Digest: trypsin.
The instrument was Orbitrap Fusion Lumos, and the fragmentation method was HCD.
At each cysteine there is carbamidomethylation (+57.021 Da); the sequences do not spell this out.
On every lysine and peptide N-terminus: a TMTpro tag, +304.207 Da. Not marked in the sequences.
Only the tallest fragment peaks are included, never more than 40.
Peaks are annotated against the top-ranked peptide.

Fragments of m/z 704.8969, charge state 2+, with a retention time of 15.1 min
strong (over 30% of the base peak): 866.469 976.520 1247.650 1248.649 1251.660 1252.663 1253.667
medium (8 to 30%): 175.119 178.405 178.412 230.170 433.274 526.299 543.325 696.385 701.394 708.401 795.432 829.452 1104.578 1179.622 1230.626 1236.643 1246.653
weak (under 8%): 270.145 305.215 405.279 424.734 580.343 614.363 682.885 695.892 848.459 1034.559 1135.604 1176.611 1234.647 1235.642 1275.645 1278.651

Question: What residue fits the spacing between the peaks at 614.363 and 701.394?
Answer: The gap comes to 87.031. The residue that fits is serine (S), residue mass 87.032.

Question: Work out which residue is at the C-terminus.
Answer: That is arginine (R).

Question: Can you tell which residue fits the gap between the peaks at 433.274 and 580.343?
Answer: The gap amounts to 147.069; the matching residue is phenylalanine (F) at residue mass 147.068.

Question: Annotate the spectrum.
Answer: {"175.119": "y1", "543.325": "y5", "614.363": "y6", "701.394": "y7", "829.452": "y8", "976.520": "y9", "433.274": "b1", "580.343": "b2", "708.401": "b3", "795.432": "b4", "866.469": "b5", "1034.559": "b7", "1135.604": "b8", "526.299": "y5-NH3", "848.459": "b5-H2O", "405.279": "a1", "695.892": "p-H2O 2+", "696.385": "p-NH3 2+", "270.145": "internal PAT", "305.215": "tag ion"}

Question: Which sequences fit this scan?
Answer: QFQSAPATVR (confidence 99%)

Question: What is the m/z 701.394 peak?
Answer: m/z 701.394 corresponds to y7, i.e. the last 7 residues (SAPATVR), charge 1+.

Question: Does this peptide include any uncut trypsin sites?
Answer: Count: 0.

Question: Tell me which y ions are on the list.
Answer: y1, y5, y6, y7, y8 and y9.

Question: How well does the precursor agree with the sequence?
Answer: Theory gives m/z 704.8970; the error is then -0.2 ppm.